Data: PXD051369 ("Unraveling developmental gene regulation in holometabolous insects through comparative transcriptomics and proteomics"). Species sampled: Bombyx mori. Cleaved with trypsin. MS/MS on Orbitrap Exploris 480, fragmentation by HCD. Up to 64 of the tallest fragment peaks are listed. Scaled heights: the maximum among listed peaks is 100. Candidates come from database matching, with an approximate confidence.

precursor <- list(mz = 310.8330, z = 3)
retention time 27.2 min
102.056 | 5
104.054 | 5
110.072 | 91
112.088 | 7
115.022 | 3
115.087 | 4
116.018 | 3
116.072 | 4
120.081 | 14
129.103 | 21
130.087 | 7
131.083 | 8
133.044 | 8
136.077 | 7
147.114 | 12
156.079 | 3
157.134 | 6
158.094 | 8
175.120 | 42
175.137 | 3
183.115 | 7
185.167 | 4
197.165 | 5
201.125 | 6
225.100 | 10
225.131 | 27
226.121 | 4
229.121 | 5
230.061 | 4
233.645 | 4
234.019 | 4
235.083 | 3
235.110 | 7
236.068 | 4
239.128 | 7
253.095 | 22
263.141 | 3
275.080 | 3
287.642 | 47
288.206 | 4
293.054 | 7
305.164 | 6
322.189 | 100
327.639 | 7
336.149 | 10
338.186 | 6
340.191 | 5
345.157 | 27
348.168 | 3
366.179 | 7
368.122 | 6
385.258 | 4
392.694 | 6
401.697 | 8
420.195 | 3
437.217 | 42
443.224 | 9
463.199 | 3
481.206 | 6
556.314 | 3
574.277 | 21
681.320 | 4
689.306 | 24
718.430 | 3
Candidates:
1. KLDHDFR, 99%
Molecular formula: C41H63N13O12
Bonds covered: 6 of 6
Cleavage: one end was not made by the enzyme
Order not shown by the fragments: none
Peak annotations:
175.12: y1
322.19: y2
437.22: y3
574.28: y4
287.64: y4^2
689.31: y5
345.16: y5^2
401.70: y6^2
158.09: y1-NH3
305.16: y2-NH3
420.20: y3-NH3
336.15: y5-H2O^2
392.69: y6-H2O^2
340.19: b3-NH3
239.13: b4-NH3^2
201.13: int. LD-CO
225.10: int. DH-CO
229.12: int. LD
253.10: int. DH
366.18: int. LDH
368.12: int. DHD
481.21: int. LDHD
110.07: immonium H
112.09: immonium R-NH3
120.08: immonium F